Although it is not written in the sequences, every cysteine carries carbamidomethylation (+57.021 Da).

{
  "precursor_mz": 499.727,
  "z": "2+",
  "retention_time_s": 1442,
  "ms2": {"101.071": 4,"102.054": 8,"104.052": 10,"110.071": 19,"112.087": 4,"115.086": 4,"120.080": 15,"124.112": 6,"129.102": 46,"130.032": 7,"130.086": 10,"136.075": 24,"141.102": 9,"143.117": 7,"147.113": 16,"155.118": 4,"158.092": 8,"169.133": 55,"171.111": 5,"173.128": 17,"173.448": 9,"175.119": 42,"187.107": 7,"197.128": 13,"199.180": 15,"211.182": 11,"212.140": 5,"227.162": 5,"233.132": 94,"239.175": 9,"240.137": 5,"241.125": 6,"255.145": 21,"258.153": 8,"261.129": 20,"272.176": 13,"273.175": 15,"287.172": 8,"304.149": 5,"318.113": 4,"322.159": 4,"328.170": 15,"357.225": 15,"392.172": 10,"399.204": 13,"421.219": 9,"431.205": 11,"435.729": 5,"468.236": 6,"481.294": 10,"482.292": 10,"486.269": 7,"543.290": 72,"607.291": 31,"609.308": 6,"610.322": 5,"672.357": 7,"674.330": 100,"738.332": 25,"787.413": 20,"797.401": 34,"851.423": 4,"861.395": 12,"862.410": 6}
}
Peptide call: M(ox)LMGEVM(ox)R
Confidence in the match: 99%
Other contenders: none
PTMs: oxidation on M1 and oxidation on M7 | Calculated monoisotopic mass: 997.4395 Da | Bond coverage: 6 of 7 | Protein match: V-type proton ATPase subunit D (Atp6v1d, P57746) | Species: Mus musculus | Observed mass: 997.439 Da | Order not shown by the fragments: G4-E5
Marked peaks: Imm-E = 102.054 | Imm-M = 104.052 | Imm-R-17 = 112.087 | y1-17 = 158.092 | y1 = 175.119 | b2-64 = 197.128 | a2 = 233.132 | b2 = 261.129 | y5^2 = 304.149 | int MGE = 318.113 | y2 = 322.159 | b3-64 = 328.170 | y3-64 = 357.225 | b3 = 392.172 | y3 = 421.219 | y4-64 = 486.269 | y5-64 = 543.290 | y5 = 607.291 | y6-64 = 674.330 | y6 = 738.332 | y7-64 = 787.413 | y7 = 851.423

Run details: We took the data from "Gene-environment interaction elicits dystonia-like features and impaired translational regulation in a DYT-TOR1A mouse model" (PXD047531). In terms of species, the sample is from Mus musculus. Recorded for this sample: material: cerebral cortex; treatment: naive (no nerve injury); fraction: 5. Digest: trypsin. The instrument in this experiment was Orbitrap Fusion; ions were fragmented by HCD.